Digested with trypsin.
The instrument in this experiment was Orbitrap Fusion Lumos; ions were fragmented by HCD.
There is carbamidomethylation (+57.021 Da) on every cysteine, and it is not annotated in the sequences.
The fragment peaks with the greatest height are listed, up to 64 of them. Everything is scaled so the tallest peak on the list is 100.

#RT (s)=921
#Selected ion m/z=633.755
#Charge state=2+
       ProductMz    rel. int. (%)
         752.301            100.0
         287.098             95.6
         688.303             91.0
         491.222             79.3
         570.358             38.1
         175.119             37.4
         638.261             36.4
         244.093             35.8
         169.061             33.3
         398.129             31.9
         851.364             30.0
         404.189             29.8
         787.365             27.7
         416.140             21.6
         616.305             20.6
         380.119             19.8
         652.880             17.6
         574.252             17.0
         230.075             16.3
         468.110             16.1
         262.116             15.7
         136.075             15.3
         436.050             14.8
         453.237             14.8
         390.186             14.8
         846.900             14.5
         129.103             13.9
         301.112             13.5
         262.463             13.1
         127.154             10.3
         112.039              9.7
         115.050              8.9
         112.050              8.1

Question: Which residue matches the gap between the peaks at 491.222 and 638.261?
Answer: That is a gap of 147.039, so it matches methionine (M) with oxidation (residue mass 147.035).

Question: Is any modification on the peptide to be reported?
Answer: Yes. The peptide carries the following: acetylation on the N-terminus and oxidation on M8.

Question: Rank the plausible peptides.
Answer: (+42.01)-SGGGDVNM(+15.99)SGGDR
Estimated probability: 99%
Could also be: nothing close

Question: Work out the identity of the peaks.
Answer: 115.050 [int GG]; 169.061 [b(2)-H2O+]; 175.119 [y(1)+]; 230.075 [int GGD]; 244.093 [b(3)+]; 287.098 [int GGGD]; 301.112 [b(4)+]; 398.129 [b(5)-H2O+]; 404.189 [y(4)+]; 416.140 [b(5)+]; 491.222 [y(5)+]; 638.261 [y(6)+]; 688.303 [y(7)-CH4SO+]; 752.301 [y(7)+]; 787.365 [y(8)-CH4SO+]; 851.364 [y(8)+]

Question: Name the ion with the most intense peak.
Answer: m/z 752.301 is assigned as y(7)+, that is, the last 7 residues (NMSGGDR), charge 1+.

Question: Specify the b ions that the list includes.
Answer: b3, b4 and b5.

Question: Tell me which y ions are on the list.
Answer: y1, y4, y5, y6, y7 and y8.

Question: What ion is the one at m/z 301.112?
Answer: m/z 301.112 is assigned as b(4)+, that is, the first 4 residues (SGGG), charge 1+.